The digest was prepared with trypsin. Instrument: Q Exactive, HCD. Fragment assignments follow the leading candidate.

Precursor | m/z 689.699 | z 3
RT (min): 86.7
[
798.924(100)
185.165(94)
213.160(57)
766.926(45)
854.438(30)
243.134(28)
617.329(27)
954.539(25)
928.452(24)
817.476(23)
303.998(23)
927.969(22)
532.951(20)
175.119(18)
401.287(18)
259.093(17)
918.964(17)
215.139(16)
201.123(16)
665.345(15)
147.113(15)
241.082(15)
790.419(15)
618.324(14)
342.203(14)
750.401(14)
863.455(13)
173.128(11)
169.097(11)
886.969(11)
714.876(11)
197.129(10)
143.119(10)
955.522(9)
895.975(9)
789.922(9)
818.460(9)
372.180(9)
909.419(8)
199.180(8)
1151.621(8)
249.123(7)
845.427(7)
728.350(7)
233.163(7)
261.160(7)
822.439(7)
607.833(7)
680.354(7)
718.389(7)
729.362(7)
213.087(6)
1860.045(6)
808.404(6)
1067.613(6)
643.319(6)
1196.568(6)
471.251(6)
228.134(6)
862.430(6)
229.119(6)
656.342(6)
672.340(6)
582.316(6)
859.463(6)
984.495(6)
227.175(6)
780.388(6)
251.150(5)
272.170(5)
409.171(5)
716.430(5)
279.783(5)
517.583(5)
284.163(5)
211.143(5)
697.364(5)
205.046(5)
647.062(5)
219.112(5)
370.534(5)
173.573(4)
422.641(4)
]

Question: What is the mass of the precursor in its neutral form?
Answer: That works out to 2066.075 Da: (m/z − 1.00728) × 3.

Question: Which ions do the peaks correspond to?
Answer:
m/z 169.10: int PA
m/z 173.13: int TV-CO
m/z 175.12: y1
m/z 185.17: a2
m/z 199.18: int II-CO
m/z 201.12: int TV
m/z 213.16: b2
m/z 215.14: int LE-CO
m/z 227.18: int II
m/z 229.12: int DI
m/z 241.08: int EE-H2O
m/z 243.13: int LE
m/z 251.15: int LH
m/z 259.09: int EE
m/z 342.20: b3
m/z 372.18: int LEE
m/z 401.29: y3
m/z 607.83: y10 2+
m/z 656.34: y11-H2O 2+
m/z 665.35: y11 2+
m/z 714.88: y12 2+
m/z 716.43: y6
m/z 750.40: y13 2+
m/z 766.93: y14-CH4SO 2+
m/z 789.92: y14-H2O 2+
m/z 790.42: y14-NH3 2+
m/z 798.92: y14 2+
m/z 817.48: y7
m/z 854.44: y15-H2O 2+
m/z 863.46: y15 2+
m/z 895.98: y16-CH4SO 2+
m/z 918.96: y16-H2O 2+
m/z 927.97: y16 2+
m/z 954.54: y8
m/z 1067.61: y9

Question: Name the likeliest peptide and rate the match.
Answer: VLEEPAVDM[Oxidation]LHTVTDIIR
Posterior probability: 99%
Other candidates: n/a

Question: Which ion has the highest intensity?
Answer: m/z 798.924, ion y14 2+, the last 14 residues (PAVDMLHTVTDIIR), charge 2+.

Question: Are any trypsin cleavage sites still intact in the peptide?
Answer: No missed cleavages.